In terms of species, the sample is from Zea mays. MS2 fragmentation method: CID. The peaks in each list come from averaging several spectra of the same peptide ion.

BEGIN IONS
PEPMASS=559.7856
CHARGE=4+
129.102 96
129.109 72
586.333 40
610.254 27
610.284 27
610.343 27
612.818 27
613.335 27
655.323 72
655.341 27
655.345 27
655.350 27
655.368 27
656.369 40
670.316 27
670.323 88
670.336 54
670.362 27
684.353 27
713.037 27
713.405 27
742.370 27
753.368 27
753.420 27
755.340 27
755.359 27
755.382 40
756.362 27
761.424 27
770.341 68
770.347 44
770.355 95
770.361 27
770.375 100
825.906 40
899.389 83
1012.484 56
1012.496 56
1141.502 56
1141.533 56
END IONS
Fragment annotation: 655.323 is y5+; 770.355 is y6+ +D; 899.389 is y7+ +E; 1012.484 is y8+ +L; 1141.533 is y9+ +E; 684.353 is y11++ +LI; 825.906 is y14++ +PAD; 670.323 is y17+++ +DDK; 713.037 is y18+++ +K; 586.333 is b5+; 612.818 is b11++
Possible peptides:
#1 VKDDKPADLIELEDTQNHR | 99%
Residues the ladder does not order: D3-K5, P6-D8, T15-R19